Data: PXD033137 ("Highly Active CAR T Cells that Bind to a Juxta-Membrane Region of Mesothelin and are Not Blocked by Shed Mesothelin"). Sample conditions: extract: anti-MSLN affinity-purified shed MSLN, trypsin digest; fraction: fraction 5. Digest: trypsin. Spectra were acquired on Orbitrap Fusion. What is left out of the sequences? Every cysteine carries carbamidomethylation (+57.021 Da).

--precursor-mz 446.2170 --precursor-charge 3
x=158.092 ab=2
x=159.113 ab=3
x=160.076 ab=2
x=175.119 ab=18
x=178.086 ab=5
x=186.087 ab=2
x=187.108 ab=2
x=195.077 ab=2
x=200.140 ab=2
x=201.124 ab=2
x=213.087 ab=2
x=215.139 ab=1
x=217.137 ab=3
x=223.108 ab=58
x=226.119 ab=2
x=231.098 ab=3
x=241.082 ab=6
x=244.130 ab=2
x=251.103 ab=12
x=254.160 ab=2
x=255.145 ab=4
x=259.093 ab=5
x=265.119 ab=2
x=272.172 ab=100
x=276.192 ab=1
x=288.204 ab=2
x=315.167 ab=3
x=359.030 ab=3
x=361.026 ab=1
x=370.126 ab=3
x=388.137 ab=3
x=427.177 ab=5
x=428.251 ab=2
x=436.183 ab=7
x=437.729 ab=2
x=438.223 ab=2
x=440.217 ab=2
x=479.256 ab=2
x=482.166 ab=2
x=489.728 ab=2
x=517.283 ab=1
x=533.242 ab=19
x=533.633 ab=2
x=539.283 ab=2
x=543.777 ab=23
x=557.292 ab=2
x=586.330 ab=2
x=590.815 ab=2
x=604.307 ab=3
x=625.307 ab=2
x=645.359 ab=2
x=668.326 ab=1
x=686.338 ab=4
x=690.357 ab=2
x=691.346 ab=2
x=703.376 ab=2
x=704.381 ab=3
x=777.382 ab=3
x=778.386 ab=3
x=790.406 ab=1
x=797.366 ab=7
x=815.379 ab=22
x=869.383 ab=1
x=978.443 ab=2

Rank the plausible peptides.
SYEEELAKDPR
Estimated probability: 0.99

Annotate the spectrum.
175.119: y1, 272.172: y2, 586.330: y5, 479.256: y8 2+, 543.777: y9 2+, 625.307: y10 2+, 251.103: b2, 533.242: b9 2+, 158.092: y1-NH3, 254.160: y2-H2O, 255.145: y2-NH3, 223.108: a2, 440.217: prec-H2O 3+, 200.140: internal-AK, 213.087: internal-DP, 231.098: internal-EE-CO, 241.082: internal-EE-H2O, 244.130: internal-KD, 259.093: internal-EE, 315.167: internal-AKD, 370.126: internal-EEE-H2O, 388.137: internal-EEE, 428.251: internal-LAKD

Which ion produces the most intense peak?
The ion y2 accounts for m/z 272.172: the last 2 residues (PR), charge 1+.